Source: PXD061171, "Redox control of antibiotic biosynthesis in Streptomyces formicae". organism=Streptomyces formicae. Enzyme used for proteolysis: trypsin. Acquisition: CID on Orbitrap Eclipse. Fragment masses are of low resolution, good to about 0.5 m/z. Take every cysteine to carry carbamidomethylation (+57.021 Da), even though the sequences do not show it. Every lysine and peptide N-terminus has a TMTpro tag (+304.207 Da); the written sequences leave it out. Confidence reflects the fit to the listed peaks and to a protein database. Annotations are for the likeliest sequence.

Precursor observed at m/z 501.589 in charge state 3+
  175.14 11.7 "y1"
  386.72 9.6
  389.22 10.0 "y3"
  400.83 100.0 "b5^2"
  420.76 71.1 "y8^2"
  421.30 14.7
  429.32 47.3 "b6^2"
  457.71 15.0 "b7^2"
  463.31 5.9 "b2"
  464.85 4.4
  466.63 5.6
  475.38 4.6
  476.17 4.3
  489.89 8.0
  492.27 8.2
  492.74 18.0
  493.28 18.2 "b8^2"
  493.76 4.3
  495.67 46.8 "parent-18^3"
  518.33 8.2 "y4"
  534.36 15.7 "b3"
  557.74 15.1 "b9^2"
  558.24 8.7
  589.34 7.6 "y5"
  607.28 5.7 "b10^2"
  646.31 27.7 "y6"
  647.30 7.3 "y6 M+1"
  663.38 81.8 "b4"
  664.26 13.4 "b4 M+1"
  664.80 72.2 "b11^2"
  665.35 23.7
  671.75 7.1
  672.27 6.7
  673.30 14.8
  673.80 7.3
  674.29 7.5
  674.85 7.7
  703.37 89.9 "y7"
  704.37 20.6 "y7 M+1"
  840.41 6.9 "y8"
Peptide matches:
#1 SAAEHGGAEVDR [secure]
Modifications: only the fixed ones; Elemental formula: C55[13C]7H100N18[15N]2O23; Theoretical neutral mass: 1501.7446 Da; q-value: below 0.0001; Organism: Streptomyces formicae